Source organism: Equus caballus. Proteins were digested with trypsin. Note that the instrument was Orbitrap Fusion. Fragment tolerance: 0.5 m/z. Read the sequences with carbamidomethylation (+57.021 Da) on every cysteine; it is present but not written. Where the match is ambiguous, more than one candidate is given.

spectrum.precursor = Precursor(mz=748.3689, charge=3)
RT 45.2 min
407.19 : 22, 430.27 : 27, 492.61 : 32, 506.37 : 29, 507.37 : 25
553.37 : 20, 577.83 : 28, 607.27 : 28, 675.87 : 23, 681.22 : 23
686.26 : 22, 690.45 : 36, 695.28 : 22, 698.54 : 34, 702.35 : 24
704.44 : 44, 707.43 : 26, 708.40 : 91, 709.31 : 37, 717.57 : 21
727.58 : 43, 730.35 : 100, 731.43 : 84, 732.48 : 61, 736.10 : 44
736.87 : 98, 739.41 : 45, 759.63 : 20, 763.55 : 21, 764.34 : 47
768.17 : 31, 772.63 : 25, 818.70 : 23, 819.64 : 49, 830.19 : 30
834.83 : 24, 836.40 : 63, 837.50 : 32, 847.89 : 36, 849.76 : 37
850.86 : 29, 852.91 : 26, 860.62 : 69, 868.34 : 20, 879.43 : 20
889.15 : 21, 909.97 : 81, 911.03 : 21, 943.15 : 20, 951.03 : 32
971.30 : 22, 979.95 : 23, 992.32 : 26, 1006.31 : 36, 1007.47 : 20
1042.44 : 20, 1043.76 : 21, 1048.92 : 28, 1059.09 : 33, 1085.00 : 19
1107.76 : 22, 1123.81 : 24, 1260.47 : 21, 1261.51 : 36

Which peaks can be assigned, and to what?
407.19  y3
430.27  b5
506.37  y4
607.27  y5
695.28  b13-H2O^2+
704.44  b13^2+
707.43  y13^2+
708.40  y6
709.31  y6 isotope
764.34  y14^2+
768.17  b15^2+
836.40  y8
837.50  y8 isotope
860.62  b17-H2O^2+
909.97  b18-H2O^2+
951.03  y17^2+
992.32  b19^2+
1048.92  b20^2+
1260.47  b12

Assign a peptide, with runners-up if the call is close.
LSAASTWLEDEGFGATTVM[Oxidation]LK (confidence 0.99)

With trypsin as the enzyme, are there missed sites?
It has none.

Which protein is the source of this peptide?
Hypoxia up-regulated protein 1 (HYOU1, A0A9L0R567), residues 784 to 804.

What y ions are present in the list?
y3, y4, y5, y6, y8, y13, y14 and y17.